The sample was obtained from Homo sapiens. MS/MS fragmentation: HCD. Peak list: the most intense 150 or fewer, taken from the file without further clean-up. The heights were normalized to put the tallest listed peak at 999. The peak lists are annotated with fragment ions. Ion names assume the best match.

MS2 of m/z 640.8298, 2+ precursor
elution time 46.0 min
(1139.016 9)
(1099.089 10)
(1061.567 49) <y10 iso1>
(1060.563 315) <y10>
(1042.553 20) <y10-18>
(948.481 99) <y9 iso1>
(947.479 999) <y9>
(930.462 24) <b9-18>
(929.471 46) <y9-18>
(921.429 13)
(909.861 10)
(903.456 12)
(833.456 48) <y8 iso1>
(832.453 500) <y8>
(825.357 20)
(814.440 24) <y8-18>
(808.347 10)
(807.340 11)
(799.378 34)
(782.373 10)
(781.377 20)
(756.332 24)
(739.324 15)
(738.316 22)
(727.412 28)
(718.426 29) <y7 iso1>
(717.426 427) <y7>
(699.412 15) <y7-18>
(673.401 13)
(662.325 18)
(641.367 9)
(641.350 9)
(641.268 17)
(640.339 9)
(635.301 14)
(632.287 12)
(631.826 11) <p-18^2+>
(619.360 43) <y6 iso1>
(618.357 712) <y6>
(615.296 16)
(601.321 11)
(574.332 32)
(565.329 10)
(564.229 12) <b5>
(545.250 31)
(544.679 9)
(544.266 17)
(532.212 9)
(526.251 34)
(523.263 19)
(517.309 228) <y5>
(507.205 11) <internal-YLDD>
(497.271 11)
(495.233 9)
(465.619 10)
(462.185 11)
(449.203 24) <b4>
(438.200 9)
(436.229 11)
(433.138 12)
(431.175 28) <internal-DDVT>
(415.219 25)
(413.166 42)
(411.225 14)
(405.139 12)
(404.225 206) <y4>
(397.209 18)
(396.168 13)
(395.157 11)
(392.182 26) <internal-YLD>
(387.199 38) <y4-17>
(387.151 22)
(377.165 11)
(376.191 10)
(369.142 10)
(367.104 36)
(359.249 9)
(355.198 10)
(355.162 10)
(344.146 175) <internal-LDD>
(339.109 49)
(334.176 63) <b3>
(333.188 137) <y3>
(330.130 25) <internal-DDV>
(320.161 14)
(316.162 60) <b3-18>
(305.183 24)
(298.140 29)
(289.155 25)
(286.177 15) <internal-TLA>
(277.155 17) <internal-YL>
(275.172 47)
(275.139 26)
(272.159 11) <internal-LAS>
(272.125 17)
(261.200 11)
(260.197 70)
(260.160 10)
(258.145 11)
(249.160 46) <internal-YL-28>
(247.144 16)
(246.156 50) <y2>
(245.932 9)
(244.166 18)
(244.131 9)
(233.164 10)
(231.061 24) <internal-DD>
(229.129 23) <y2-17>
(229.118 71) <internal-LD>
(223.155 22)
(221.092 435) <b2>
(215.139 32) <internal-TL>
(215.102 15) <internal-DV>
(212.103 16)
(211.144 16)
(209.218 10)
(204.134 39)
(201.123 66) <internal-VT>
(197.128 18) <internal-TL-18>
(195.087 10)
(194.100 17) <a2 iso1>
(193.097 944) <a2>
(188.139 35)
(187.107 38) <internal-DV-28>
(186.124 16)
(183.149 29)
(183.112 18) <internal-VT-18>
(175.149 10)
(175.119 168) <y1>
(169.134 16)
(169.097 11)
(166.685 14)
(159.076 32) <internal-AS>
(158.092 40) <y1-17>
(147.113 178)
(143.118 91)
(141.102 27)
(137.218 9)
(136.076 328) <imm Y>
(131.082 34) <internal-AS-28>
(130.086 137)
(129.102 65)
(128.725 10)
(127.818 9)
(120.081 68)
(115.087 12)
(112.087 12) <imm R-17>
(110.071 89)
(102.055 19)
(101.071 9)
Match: GYLDDVTLASAR
Assignment confidence: confident
Modified residues: none
Calculated monoisotopic mass: 1279.6408 Da
Intensity explained: 75%
Source protein: Laminin subunit gamma-1 (LAMC1, P11047)
Observed mass: 1279.645 Da
Residues whose order the peaks leave open: G1-Y2